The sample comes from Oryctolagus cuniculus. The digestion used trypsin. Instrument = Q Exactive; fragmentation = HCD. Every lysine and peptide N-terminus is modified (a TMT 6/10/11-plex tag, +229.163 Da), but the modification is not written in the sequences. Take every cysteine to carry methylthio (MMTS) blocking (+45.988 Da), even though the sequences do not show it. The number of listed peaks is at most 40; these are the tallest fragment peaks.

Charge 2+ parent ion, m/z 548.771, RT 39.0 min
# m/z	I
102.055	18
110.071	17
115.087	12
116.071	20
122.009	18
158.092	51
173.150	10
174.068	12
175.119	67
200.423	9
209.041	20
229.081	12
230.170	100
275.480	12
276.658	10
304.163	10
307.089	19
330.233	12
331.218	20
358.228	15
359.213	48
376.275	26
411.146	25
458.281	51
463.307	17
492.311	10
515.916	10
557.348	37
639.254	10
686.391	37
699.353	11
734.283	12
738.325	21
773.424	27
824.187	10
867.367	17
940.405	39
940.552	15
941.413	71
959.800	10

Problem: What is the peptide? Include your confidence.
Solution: EVVESCR (98%)

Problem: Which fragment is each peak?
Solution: imm E 102.055; y(1)-NH3 158.092; y(1) 175.119; intact tag 230.170; y(2)-NH3 307.089; a(1) 331.218; b(1) 359.213; y(3) 411.146; b(2) 458.281; b(3) 557.348; y(5) 639.254; b(4) 686.391; y(6) 738.325; b(5) 773.424

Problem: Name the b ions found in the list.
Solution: b1, b2, b3, b4 and b5.

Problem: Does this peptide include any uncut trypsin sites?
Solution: It has none.

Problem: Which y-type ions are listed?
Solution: y1, y3, y5 and y6.

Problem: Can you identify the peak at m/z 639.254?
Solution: Peak m/z 639.254 -> y(5): the last 5 residues (VESCR), charge 1+.